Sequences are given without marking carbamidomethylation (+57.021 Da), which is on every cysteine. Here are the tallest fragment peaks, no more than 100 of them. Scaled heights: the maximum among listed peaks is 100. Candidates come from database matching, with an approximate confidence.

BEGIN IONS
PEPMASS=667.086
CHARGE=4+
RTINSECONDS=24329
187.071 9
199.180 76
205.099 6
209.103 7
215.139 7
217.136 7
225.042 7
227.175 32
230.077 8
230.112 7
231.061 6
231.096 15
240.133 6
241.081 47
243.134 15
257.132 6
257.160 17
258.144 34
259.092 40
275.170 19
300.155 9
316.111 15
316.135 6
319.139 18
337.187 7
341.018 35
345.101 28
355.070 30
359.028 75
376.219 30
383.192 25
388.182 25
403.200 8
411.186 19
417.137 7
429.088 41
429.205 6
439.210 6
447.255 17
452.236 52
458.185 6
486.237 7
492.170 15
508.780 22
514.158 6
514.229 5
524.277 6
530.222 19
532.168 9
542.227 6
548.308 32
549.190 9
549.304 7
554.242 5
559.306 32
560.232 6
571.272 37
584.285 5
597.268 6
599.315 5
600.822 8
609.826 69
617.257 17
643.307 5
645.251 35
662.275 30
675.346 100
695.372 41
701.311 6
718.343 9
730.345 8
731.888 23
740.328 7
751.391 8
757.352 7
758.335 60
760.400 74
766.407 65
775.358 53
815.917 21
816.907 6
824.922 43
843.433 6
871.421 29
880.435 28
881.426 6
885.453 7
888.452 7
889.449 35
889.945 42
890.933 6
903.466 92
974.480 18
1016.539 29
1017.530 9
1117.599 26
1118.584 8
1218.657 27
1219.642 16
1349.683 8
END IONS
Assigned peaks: {"275.170": "y2", "376.219": "y3", "447.255": "y4", "548.308": "y5", "695.372": "y6", "766.407": "y7", "903.466": "y8", "452.236": "y8++", "1016.539": "y9", "508.780": "y9++", "1117.599": "y10", "559.306": "y10++", "1218.657": "y11", "609.826": "y11++", "1349.683": "y12", "675.346": "y12++", "731.888": "y13++", "760.400": "y14++", "824.922": "y15++", "889.449": "y16++", "227.175": "b2", "571.272": "b5", "718.343": "b6", "775.358": "b7", "888.452": "b8", "257.160": "y2-H2O", "258.144": "y2-NH3", "885.453": "y8-H2O", "600.822": "y11-H2O++", "751.391": "y14-H2O++", "815.917": "y15-H2O++", "880.435": "y16-H2O++", "554.242": "b5-NH3", "701.311": "b6-NH3", "757.352": "b7-H2O", "758.335": "b7-NH3", "871.421": "b8-NH3", "199.180": "a2", "187.071": "int EG", "205.099": "int FG", "209.103": "int HA", "215.139": "int TI", "230.077": "int DN", "230.112": "int TQ", "231.061": "int DD", "231.096": "int EE-CO", "241.081": "int EE-H2O", "243.134": "int IE", "259.092": "int EE", "300.155": "int GIE", "316.111": "int EEG", "319.139": "int NFG", "345.101": "int DDN", "403.200": "int GLMT", "458.185": "int IDDN", "492.170": "int DDNF", "889.945": "y16++ iso1"}
Shortlist:
#1 IIDDNFGIEEGLMTTIHAFTATQK: 99%
Mods: none
Cleavages seen: 19 of 23
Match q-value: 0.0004
Precursor neutral mass: 2664.315 Da
Order taken from the database: D3-N5, Q23-K24

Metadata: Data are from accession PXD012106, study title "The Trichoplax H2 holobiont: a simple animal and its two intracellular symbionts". Organism: Trichoplax sp. H2. Recorded for this sample: material: whole animals. Digestion was done with trypsin. Fragmentation: HCD; instrument: Q Exactive.